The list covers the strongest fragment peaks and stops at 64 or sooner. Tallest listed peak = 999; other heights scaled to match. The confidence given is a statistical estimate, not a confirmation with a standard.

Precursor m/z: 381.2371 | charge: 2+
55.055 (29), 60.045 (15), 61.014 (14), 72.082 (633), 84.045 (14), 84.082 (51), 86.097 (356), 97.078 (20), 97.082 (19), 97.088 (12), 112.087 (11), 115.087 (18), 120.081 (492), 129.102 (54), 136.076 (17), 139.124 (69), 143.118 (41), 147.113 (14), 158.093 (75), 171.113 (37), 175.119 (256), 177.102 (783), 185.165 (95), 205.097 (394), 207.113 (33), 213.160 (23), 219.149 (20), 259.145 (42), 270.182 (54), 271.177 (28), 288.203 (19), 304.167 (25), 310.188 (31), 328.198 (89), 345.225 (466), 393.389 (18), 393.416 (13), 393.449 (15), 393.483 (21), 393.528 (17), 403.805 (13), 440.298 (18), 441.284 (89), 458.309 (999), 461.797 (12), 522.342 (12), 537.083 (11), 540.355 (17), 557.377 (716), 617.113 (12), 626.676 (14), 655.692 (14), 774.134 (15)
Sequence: GFVLGLR
How sure: almost certain, 99%
Competing matches: -
Modifications: none; Elemental formula: C36H60N10O8; Intensity explained: 90%; Cleavages seen: 5 of 6; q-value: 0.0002; Measured neutral mass: 760.460 Da
Labelled peaks: 175.119 = y(1) +R | 288.203 = y(2) +L | 345.225 = y(3) +G | 458.309 = y(4) +L | 557.377 = y(5) +V | 205.097 = b(2) +GF | 304.167 = b(3) +V | 158.093 = y(1)-NH3 | 271.177 = y(2)-NH3 | 328.198 = y(3)-NH3 | 440.298 = y(4)-H2O | 441.284 = y(4)-NH3 | 540.355 = y(5)-NH3 | 177.102 = a(2) | 143.118 = internal-LG-CO | 171.113 = internal-LG | 185.165 = internal-VL-CO | 213.160 = internal-VL | 270.182 = internal-VLG | 72.082 = Imm-V | 86.097 = Imm-L/I | 112.087 = Imm-R-NH3 | 120.081 = Imm-F

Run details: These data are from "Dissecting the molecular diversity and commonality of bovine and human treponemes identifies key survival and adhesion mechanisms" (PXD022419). The digestion used trypsin. The data come from Q Exactive.